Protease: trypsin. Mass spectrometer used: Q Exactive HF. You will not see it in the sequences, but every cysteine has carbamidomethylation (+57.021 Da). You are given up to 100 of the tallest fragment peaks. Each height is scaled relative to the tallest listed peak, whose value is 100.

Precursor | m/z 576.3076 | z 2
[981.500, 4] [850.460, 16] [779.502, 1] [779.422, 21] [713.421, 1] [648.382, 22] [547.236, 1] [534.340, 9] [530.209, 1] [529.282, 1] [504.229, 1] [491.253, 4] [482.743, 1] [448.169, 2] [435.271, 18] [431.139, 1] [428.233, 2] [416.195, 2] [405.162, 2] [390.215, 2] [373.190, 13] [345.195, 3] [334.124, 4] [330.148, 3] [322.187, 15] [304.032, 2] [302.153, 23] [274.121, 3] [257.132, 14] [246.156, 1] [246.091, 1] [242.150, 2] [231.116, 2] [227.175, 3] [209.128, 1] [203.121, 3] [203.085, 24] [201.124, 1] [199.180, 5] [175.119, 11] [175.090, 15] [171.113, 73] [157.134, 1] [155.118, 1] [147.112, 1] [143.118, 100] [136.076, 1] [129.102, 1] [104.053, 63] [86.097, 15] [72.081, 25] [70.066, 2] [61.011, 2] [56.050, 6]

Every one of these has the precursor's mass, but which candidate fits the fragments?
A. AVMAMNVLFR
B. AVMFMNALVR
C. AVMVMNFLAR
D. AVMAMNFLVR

Candidate A. Match counts for b and y ions: 14 for A, 6 for B, 7 for C and 12 for D.

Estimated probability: 0.99
Labelled peaks: imm V = 72.081, imm L/I = 86.097, imm M = 104.053, a2 = 143.118, b2 = 171.113, internal-MA-CO = 175.090, y1 = 175.119, internal-MA = 203.085, internal-VM-CO = 203.121, internal-VM = 231.116, internal-MN = 246.091, b3 = 302.153, y2 = 322.187, internal-MAM = 334.124, a4 = 345.195, b4 = 373.190, y6++ = 390.215, internal-AMNV = 416.195, y3 = 435.271, internal-MAMN = 448.169, y8-NH3++ = 482.743, y8++ = 491.253, b5 = 504.229, y4 = 534.340, y5 = 648.382, y6 = 779.422, y7 = 850.460, y8 = 981.500